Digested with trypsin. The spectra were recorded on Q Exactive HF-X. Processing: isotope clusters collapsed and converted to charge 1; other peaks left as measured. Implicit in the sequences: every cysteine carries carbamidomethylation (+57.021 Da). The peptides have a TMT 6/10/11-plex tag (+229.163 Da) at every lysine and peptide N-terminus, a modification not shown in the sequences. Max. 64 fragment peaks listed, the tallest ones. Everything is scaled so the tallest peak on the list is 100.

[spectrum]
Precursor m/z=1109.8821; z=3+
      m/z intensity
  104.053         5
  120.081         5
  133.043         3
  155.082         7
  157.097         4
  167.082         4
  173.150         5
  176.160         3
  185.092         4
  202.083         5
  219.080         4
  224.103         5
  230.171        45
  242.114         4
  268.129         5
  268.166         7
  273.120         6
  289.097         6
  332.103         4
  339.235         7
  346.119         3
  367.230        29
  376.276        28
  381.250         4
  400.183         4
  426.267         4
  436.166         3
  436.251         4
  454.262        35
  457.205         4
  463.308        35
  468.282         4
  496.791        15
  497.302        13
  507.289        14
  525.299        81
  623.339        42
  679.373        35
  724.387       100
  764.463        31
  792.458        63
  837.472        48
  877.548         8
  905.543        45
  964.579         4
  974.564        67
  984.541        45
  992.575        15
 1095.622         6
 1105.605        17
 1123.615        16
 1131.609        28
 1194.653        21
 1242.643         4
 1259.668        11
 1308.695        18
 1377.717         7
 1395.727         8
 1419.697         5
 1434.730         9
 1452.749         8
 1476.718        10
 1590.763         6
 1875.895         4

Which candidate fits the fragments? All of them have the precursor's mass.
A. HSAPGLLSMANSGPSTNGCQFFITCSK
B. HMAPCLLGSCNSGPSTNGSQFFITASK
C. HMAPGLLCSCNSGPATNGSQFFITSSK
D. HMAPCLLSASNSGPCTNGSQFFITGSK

Option A, HSAPGLLSMANSGPSTNGCQFFITCSK. Looking at matched b and y ions, we get 25 for A, 3 for B, 4 for C and 3 for D.

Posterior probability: 99%
Annotated peaks: y1 (376.28), y2 (463.31), y3 (623.34), y4 (724.39), y5 (837.47), y6 (984.54), y7 (1131.61), y8 (1259.67), y9 (1419.70), y10 (1476.72), y11 (1590.76), y14 (1875.90), b1 (367.23), b2 (454.26), b3 (525.30), b5 (679.37), b6 (792.46), b7 (905.54), b8 (992.58), b8++ (496.79), b9 (1123.62), b10 (1194.65), b11 (1308.70), b12 (1395.73), b13 (1452.75), y8-NH3 (1242.64), b2-H2O (436.25), b3-H2O (507.29), b8-H2O (974.56), b9-H2O (1105.61), b12-H2O (1377.72), b13-H2O (1434.73), a1 (339.24), a2 (426.27), a3 (497.30), a6 (764.46), a7 (877.55), a8 (964.58), a9 (1095.62), int(PG) (155.08), int(PS-CO) (157.10), int(PS-H2O) (167.08), int(PS) (185.09), int(NS) (202.08), int(SM) (219.08), int(SGP-H2O) (224.10), int(SGP) (242.11), int(PGL) (268.17), int(ANS) (273.12), int(CQ) (289.10), int(NGC) (332.10), int(GCQ) (346.12), int(PGLL) (381.25), int(PSTN) (400.18), int(CQF) (436.17), int(PSTNG) (457.21), int(PGLLS) (468.28), imm M (104.05), imm F (120.08), imm C(cam) (133.04), whole tag (230.17)